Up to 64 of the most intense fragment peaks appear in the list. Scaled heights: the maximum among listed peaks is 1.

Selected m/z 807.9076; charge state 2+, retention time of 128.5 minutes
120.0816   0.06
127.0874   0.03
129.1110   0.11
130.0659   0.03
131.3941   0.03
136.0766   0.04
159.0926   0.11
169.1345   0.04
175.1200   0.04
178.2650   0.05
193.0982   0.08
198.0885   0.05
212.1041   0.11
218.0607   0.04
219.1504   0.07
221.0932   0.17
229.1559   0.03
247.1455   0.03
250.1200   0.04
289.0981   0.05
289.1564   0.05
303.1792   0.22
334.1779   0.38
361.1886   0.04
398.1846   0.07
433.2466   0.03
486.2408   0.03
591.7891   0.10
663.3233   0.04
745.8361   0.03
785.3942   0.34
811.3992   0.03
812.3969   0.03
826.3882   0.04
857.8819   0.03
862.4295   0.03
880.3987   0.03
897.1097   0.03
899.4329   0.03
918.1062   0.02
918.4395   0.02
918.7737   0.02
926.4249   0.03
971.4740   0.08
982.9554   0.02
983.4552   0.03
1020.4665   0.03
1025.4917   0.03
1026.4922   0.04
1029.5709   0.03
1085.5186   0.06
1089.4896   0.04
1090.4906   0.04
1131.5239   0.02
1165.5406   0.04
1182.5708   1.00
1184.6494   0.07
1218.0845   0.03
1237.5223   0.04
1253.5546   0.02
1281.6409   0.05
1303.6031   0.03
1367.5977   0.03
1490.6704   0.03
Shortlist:
- GYIVPNWPNGVDQR, very high
Molecular formula: C73H107N21O21
Theoretical neutral mass: 1613.7950 Da
Share of listed intensity explained: 64%
Bond coverage: 8 of 13
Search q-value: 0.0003
Taxon: Rhizobium etli
Neutral mass: 1613.801 Da
Matched peaks:
136.0766	Imm-Y
159.0926	Imm-W
175.1200	y1
193.0982	a2
212.1041	int PN
221.0932	b2
303.1792	y2
334.1779	b3
398.1846	int PNW
433.2466	b4
486.2408	y8²⁺
591.7891	y10²⁺
785.3942	y7
971.4740	y8
1085.5186	y9
1165.5406	y10-NH3
1182.5708	y10
1281.6409	y11

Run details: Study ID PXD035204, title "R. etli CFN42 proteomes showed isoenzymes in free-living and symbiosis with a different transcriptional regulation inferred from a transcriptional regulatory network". Taxonomy: Rhizobium etli CFN 42. For digestion, trypsin was used. Precursors were fragmented using HCD; instrument: LTQ.